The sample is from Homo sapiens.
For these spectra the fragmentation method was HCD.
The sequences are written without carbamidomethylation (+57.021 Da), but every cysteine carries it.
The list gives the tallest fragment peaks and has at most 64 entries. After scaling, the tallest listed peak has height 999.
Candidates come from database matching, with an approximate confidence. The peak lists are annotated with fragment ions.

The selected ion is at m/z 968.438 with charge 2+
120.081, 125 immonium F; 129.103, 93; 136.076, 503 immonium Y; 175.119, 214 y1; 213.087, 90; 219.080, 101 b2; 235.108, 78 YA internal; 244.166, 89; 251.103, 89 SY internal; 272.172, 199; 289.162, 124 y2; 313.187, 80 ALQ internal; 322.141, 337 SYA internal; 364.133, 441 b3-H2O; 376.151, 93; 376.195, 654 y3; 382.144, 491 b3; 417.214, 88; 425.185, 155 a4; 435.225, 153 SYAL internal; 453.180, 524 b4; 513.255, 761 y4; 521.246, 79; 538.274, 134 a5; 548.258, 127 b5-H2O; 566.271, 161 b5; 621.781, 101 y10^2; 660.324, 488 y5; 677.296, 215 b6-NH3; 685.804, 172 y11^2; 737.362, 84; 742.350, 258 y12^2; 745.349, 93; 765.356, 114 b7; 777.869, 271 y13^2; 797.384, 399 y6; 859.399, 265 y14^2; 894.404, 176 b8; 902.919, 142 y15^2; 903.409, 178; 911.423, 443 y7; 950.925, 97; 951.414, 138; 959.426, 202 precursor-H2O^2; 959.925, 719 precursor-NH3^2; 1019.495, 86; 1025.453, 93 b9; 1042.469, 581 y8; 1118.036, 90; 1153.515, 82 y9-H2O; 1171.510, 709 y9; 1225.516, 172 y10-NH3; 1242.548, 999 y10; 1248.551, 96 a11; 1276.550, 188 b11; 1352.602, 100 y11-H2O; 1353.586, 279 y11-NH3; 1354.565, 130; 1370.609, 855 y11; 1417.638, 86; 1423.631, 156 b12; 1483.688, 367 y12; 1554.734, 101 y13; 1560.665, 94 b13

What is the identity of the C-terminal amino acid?
Residue: arginine (R).

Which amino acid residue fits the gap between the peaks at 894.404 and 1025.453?
Between the peaks lies a gap of 131.049, matching methionine (M), for which the residue mass is 131.040.

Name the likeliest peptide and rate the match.
MSYALQAEMNHFHSNR - 99%